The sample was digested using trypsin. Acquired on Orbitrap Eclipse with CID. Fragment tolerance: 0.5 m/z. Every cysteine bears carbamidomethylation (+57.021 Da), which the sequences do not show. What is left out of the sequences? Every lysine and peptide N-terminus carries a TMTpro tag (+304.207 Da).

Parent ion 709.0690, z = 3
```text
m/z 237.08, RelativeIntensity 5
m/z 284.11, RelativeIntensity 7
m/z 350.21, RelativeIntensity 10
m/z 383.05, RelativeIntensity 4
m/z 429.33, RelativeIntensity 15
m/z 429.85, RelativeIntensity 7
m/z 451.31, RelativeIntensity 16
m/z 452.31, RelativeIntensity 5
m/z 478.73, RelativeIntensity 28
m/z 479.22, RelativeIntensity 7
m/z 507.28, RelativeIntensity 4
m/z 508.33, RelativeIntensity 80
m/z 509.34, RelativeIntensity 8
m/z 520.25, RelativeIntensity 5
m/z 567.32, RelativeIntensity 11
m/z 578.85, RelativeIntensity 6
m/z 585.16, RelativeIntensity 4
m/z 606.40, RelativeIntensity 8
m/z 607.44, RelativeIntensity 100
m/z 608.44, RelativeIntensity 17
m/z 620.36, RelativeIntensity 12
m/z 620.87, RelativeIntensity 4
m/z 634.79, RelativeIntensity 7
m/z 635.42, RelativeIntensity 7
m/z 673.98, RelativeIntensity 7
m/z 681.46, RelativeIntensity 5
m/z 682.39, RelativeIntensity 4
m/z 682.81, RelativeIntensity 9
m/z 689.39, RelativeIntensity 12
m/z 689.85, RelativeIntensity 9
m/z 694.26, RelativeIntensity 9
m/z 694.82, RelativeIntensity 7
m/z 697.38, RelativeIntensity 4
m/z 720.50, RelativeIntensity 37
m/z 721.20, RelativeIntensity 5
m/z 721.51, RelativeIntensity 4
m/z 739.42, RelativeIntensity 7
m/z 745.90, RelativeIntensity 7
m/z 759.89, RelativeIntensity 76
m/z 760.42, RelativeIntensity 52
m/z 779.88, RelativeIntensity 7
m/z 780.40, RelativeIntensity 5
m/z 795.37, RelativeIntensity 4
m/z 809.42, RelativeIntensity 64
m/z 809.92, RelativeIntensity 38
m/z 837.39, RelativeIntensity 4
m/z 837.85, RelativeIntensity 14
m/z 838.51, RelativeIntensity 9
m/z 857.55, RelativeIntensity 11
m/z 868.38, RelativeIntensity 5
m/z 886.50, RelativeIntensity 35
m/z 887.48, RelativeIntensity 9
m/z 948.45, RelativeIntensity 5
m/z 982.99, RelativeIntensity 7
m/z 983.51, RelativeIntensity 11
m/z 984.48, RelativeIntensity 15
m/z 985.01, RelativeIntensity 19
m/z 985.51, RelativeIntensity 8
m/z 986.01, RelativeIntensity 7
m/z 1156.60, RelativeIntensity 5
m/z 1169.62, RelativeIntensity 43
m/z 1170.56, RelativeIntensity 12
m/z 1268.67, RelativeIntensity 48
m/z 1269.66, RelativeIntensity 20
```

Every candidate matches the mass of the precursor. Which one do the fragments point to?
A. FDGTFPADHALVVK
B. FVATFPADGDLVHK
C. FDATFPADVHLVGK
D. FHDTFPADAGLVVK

Option C, FDATFPADVHLVGK.

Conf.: confident
Ion assignments: y5(2+) at 429.33 | y1 at 451.31 | b1 at 452.31 | y6(2+) at 478.73 | y2 at 508.33 | y2 M+1 at 509.34 | b2 at 567.32 | y3 at 607.44 | y3 M+1 at 608.44 | y9(2+) at 620.87 | b9(2+) at 634.79 | y10(2+) or b10-18(2+) at 694.26 | y4 at 720.50 | b4 at 739.42 | b11(2+) at 759.89 | y12(2+) at 779.88 | b12(2+) at 809.42 | y13(2+) at 837.39 | y5 at 857.55 | b5-18 at 868.38 | b5 at 886.50 | b5 M+1 at 887.48 | b6 at 983.51 | b8 at 1169.62 | b8 M+1 at 1170.56 | b9 at 1268.67 | b9 M+1 at 1269.66